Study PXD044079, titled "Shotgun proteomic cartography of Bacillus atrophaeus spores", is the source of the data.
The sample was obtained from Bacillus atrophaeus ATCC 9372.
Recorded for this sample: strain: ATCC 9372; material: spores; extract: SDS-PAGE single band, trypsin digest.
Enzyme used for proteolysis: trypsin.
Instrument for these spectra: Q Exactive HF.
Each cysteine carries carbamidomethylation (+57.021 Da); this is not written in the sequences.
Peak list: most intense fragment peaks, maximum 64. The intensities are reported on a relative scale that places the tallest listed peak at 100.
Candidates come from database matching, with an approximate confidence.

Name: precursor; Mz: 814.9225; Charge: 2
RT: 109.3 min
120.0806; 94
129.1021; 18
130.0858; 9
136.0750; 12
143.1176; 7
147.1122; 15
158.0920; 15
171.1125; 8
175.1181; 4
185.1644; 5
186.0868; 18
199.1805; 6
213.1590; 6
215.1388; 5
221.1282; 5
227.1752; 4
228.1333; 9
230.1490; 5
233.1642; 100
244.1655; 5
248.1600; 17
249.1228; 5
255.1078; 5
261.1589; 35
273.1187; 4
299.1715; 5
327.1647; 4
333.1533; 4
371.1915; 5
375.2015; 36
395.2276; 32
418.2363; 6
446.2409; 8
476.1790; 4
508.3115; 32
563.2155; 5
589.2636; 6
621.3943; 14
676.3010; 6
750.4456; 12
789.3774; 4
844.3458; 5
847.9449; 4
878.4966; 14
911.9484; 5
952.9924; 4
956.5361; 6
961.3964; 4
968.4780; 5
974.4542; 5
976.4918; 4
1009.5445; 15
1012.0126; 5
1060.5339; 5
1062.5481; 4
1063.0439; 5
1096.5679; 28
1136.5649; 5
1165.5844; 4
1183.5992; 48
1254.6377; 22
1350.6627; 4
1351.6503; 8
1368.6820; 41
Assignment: FINASSMQEIIFTK 0.99
Molecular formula: C74H117N17O22S
Theoretical neutral mass: 1627.8280 Da
Precursor error: +1.5 ppm
Intensity explained: 80%
Bond coverage: 11 of 13
Organism: Bacillus atrophaeus
Neutral mass: 1627.830 Da
Residues the ladder does not order: F1-I2, Q8-E9
Peak annotations: 147.1122 is y1, 248.1600 is y2, 395.2276 is y3, 508.3115 is y4, 621.3943 is y5, 878.4966 is y7, 1009.5445 is y8, 1096.5679 is y9, 1183.5992 is y10, 1254.6377 is y11, 1368.6820 is y12, 261.1589 is b2, 375.2015 is b3, 446.2409 is b4, 129.1021 is y1-H2O, 130.0858 is y1-NH3, 230.1490 is y2-H2O, 1165.5844 is y10-H2O, 1350.6627 is y12-H2O, 1351.6503 is y12-NH3, 233.1642 is a2, 158.0920 is NA-CO internal, 186.0868 is NA internal, 199.1805 is II-CO internal, 221.1282 is FT-CO internal, 227.1752 is II internal, 228.1333 is IN internal, 249.1228 is FT internal, 255.1078 is NAS-H2O internal, 273.1187 is NAS internal, 299.1715 is INA internal, 371.1915 is QEI internal, 476.1790 is SMQE internal, 120.0806 is immonium F